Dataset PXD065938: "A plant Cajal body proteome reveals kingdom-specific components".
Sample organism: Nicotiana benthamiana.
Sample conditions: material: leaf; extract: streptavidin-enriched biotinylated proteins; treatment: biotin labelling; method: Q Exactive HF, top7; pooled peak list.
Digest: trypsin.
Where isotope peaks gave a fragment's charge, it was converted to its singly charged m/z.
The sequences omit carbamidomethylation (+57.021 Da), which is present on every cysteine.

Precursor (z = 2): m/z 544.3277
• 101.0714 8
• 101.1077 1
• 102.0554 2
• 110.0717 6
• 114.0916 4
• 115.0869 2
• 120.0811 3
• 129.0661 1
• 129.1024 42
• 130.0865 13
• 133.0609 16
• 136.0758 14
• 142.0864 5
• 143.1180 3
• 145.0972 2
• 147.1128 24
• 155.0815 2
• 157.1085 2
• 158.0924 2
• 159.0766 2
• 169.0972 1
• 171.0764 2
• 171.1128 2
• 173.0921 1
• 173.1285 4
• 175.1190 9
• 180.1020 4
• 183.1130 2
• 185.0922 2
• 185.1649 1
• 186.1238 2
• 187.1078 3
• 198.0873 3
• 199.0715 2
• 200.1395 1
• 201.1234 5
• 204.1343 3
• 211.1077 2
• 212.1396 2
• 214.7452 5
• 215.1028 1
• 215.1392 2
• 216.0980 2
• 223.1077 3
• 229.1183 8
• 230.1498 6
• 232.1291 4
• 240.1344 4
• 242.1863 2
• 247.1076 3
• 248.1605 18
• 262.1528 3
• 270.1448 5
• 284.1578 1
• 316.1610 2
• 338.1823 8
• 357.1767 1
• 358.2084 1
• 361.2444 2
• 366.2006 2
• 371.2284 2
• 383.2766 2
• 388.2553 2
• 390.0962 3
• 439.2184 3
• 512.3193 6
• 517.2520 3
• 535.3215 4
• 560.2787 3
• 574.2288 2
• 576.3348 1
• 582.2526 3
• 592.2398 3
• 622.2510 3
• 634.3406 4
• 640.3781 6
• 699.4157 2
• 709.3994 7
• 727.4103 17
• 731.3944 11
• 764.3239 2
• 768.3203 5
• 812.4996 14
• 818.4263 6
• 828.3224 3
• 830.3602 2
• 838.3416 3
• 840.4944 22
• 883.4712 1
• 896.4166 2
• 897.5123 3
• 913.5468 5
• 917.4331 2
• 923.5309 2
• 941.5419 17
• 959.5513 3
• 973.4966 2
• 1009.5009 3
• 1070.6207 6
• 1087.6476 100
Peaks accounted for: 147.1128 y1 +K, 248.1605 y2 +T, 361.2444 y3 +L, 576.3348 y5 +QS, 383.2766 b3 +RIL, 512.3193 b4 +E, 640.3781 b5 +Q, 727.4103 b6 +S, 840.4944 b7 +L, 941.5419 b8 +T, 129.1024 y1-H2O, 130.0865 y1-NH3, 230.1498 y2-H2O, 709.3994 b6-H2O, 923.5309 b8-H2O, 699.4157 a6, 812.4996 a7, 913.5468 a8, 535.3215 precursor-H2O²⁺, 1087.6476 precursor, 101.0714 Q immonium, 101.1077 K immonium, 102.0554 E immonium
Interpretation: RILEQSLTK - confident
Error: +1.0 ppm | Bonds covered: 6 of 8 | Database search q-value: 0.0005 | Observed mass: 1086.641 Da